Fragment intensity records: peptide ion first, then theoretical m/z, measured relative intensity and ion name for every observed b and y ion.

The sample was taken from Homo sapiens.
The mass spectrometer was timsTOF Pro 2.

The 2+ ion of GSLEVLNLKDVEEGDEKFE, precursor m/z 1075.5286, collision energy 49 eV
387.187	76 (b(4))
423.224	71 (y(3))
552.266	100 (y(4))
599.340	54 (b(6))
713.383	53 (b(7))
724.315	54 (y(6))
826.467	31 (b(8))
853.357	57 (y(7))
954.562	66 (b(9))
982.400	53 (y(8))
1081.468	38 (y(9))
1196.495	24 (y(10))
1297.700	54 (b(12))
1324.590	8 (y(11))
1598.791	45 (b(15))

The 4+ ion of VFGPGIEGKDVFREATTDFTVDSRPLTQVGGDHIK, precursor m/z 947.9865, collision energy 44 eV
260.197	58 (y(2))
397.256	52 (y(3))
458.240	60 (b(5))
571.324	35 (b(6))
700.366	61 (b(7))
704.389	69 (y(13)++)
852.441	100 (b(16)++)
935.495	43 (y(17)++)
993.008	58 (y(18)++)
1191.584	65 (b(22)++)
1194.095	83 (y(22)++)

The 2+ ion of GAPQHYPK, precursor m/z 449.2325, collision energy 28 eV
244.166	58 (y(2))
407.229	98 (y(3))
544.288	73 (y(4))
654.299	55 (b(6))
672.346	100 (y(5))
751.352	40 (b(7))
769.399	84 (y(6))

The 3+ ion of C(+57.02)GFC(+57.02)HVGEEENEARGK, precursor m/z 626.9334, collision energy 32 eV
360.235	34 (y(3))
365.128	49 (b(3))
431.272	8 (y(4))
466.725	69 (y(8)++)
474.179	68 (b(8)++)
538.700	47 (b(9)++)
559.757	98 (y(10)++)
560.315	79 (y(5))
603.221	61 (b(10)++)
609.291	75 (y(11)++)
662.217	46 (b(5))
674.358	53 (y(6))
677.821	100 (y(12)++)
724.764	82 (b(12)++)
757.836	81 (y(13)++)
761.286	42 (b(6))
803.401	56 (y(7))
831.370	67 (y(14)++)
859.881	75 (y(15)++)
866.844	74 (b(15)++)
932.443	51 (y(8))
947.350	58 (b(8))
1076.392	69 (b(9))
1118.507	48 (y(10))
1205.435	30 (b(10))
1217.576	30 (y(11))

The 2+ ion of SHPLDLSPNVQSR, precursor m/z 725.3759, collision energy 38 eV
322.151	82 (b(3))
435.235	100 (b(4))
550.262	92 (b(5))
603.321	79 (y(5))
663.346	55 (b(6))
700.374	51 (y(6))
750.378	34 (b(7))
787.406	66 (y(7))
1015.517	51 (y(9))
1225.654	57 (y(11))

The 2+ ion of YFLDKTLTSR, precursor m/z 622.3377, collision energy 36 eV
311.139	67 (b(2))
476.283	41 (y(4))
577.330	8 (y(5))
705.425	45 (y(6))
768.393	26 (b(6))
820.452	100 (y(7))
933.536	58 (y(8))
1080.605	25 (y(9))

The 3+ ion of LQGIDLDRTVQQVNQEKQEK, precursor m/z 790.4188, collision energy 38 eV
242.150	22 (b(2))
299.171	100 (b(3))
412.255	37 (b(4))
452.230	26 (y(7)++)
527.282	36 (b(5))
532.309	35 (y(4))
556.309	48 (b(10)++)
620.338	57 (b(11)++)
629.823	35 (y(10)++)
661.352	38 (y(5))
684.367	39 (b(12)++)
789.410	22 (y(6))
790.923	45 (b(14)++)
865.445	38 (y(14)++)
903.453	26 (y(7))
911.495	23 (b(8))
921.987	80 (y(15)++)
979.500	54 (y(16)++)
1012.542	18 (b(9))
1036.043	31 (y(17)++)
1047.551	32 (b(18)++)
1064.553	49 (y(18)++)
1111.611	35 (b(10))
1112.072	34 (b(19)++)
1128.583	30 (y(19)++)
1130.580	31 (y(9))
1258.639	46 (y(10))
1357.707	55 (y(11))

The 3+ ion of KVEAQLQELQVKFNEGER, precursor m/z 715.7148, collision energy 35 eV
357.213	55 (b(3))
361.183	57 (y(3))
428.250	37 (b(4))
440.220	51 (y(7)++)
489.754	74 (y(8)++)
520.293	84 (b(9)++)
553.783	83 (y(9)++)
556.309	57 (b(5))
584.322	54 (b(10)++)
604.269	58 (y(5))
610.325	61 (y(10)++)
669.393	53 (b(6))
674.846	68 (y(11)++)
738.876	55 (y(12)++)
751.337	47 (y(6))
771.438	79 (b(13)++)
795.418	88 (y(13)++)
797.452	55 (b(7))
859.447	100 (y(14)++)
879.432	53 (y(7))
892.981	69 (b(15)++)
894.966	67 (y(15)++)
921.491	44 (b(16)++)
926.494	37 (b(8))
959.487	72 (y(16)++)
978.500	36 (y(8))
1009.021	61 (y(17)++)
1039.578	33 (b(9))
1106.559	45 (y(9))
1167.637	47 (b(10))
1219.643	49 (y(10))
1266.705	39 (b(11))
1348.686	33 (y(11))

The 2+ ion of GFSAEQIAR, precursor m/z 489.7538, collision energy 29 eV
205.097	17 (b(2))
292.129	12 (b(3))
359.240	12 (y(3))
363.166	20 (b(4))
487.299	59 (y(4))
492.209	32 (b(5))
616.341	43 (y(5))
620.267	31 (b(6))
687.378	90 (y(6))
774.410	100 (y(7))

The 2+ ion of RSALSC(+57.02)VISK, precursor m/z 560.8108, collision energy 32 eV
347.229	94 (y(3))
428.262	46 (b(4))
446.297	55 (y(4))
675.324	100 (b(6))
693.360	49 (y(6))
774.393	72 (b(7))
887.477	50 (b(8))
964.513	34 (y(9))
974.509	57 (b(9))

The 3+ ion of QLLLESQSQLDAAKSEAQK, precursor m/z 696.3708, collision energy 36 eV
242.150	60 (b(2))
346.208	84 (y(3))
355.234	89 (b(3))
530.785	94 (y(10)++)
594.815	84 (y(11)++)
690.378	90 (y(6))
702.360	74 (y(13)++)
745.876	100 (y(14)++)
761.415	94 (y(7))
810.397	42 (y(15)++)
832.452	80 (y(8))
866.939	96 (y(16)++)
923.481	71 (y(17)++)
947.479	57 (y(9))
980.023	43 (y(18)++)
1060.563	26 (y(10))
1275.654	48 (y(12))

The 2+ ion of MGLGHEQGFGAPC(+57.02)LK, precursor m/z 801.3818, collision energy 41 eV
260.197	100 (y(2))
517.280	51 (y(4))
625.276	80 (b(6))
645.339	82 (y(6))
792.407	45 (y(7))
849.429	64 (y(8))
957.425	63 (b(9))
977.487	60 (y(9))
1014.446	66 (b(10))
1085.483	68 (b(11))
1106.530	43 (y(10))
1182.536	43 (b(12))

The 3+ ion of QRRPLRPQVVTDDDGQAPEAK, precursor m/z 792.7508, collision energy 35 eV
444.245	58 (y(4))
723.918	100 (b(12)++)
781.432	30 (b(13)++)
815.389	78 (y(8))
930.416	31 (y(9))
967.004	32 (b(17)++)
968.492	16 (y(18)++)

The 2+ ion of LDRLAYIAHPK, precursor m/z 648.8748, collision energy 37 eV
244.166	100 (y(2))
385.219	21 (b(3))
452.262	92 (y(4))
498.303	68 (b(4))
565.346	28 (y(5))
732.404	74 (b(6))
799.446	47 (y(7))
845.488	27 (b(7))
916.525	86 (b(8))
1053.584	86 (b(9))